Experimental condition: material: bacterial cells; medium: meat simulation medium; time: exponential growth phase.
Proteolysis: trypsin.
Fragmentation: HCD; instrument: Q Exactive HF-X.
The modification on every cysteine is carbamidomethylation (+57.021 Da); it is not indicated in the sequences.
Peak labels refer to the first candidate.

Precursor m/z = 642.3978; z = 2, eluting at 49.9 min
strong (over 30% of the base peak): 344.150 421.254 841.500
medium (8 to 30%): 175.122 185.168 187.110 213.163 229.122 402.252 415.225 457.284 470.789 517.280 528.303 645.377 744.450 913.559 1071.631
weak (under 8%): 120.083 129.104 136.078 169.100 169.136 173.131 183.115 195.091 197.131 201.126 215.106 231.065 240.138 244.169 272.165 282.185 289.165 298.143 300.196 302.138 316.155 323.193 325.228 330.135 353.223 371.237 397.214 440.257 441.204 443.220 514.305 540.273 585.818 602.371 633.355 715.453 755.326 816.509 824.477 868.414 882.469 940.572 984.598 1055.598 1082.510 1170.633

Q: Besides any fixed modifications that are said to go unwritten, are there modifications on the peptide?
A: None.

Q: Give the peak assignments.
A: 175.122: y1+ +R, 602.371: y5+, 715.453: y6+ +I, 816.509: y7+ +T, 913.559: y8+ +P, 457.284: y8++, 984.598: y9+ +A, 1071.631: y10+ +S, 213.163: b2+ +LV, 300.196: b3+ +S, 371.237: b4+ +A, 282.185: b3-H2O+, 353.223: b4-H2O+, 185.168: a2+

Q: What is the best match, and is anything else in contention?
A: {"LVSAPTINVTIR": "very high"}

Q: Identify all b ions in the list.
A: b2, b3 and b4.

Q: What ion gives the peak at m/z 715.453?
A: m/z: 715.453 | Ion: y6+ | Description: the last 6 residues (INVTIR), charge 1+

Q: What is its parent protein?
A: Putative regulator of diadenylate cyclase activity (BTBSAS_160034, A0A2X0Q186, Brochothrix thermosphacta), residues 304 to 315 (shared; other genes: 1).